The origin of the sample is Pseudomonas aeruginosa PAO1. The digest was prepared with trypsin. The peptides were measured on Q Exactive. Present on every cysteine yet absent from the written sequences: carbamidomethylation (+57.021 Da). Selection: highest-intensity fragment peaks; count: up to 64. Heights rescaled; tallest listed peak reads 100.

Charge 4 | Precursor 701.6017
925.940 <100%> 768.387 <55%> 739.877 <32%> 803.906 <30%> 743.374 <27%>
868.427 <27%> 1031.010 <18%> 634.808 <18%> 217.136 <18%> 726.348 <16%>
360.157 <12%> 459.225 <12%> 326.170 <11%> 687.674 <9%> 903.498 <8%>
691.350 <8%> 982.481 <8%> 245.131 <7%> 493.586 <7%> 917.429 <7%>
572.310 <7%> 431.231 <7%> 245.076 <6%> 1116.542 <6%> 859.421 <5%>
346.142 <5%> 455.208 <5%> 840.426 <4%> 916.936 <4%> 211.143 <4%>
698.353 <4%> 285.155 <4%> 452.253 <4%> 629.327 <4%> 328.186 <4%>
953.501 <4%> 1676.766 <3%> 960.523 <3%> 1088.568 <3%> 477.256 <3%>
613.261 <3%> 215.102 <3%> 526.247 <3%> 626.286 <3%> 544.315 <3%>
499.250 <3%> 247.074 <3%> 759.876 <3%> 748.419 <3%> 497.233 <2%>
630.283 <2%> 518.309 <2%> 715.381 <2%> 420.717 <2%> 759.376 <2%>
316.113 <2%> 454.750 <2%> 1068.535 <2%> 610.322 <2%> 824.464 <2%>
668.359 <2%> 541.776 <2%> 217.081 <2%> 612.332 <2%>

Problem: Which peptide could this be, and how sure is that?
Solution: IMDVLGNPIDEAGPIGEEERWGIHR, probability 0.99

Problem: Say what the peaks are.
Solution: {"y16++": 925.940, "y13++": 768.387, "y12++": 739.877, "y14++": 803.906, "b7+": 743.374, "y15++": 868.427, "y18++": 1031.010, "y10++": 634.808, "a2+": 217.136, "b7-NH3+": 726.348, "b3+": 360.157, "b4+": 459.225, "y5-NH3++": 326.170, "y18+++": 687.674, "y11++": 691.350, "y17++": 982.481, "b2+": 245.131, "y12+++": 493.586, "y16-NH3++": 917.429, "b5+": 572.310, "a4+": 431.231, "internal DE": 245.076, "y20++": 1116.542, "y15-H2O++": 859.421, "internal MDV": 346.142, "b8+": 840.426, "y16-H2O++": 916.936, "internal PI": 211.143, "internal LGN": 285.155, "b6+": 629.327, "internal DVL": 328.186, "b9+": 953.501, "y7++": 477.256, "internal DV": 215.102, "internal PIDEA": 526.247, "a5+": 544.315, "internal MD": 247.074, "y13-NH3++": 759.876, "a7+": 715.381, "y13-H2O++": 759.376, "internal DEA": 316.113, "b10+": 1068.535, "y6+": 824.464, "y5+": 668.359, "y8++": 541.776, "internal DE-CO": 217.081}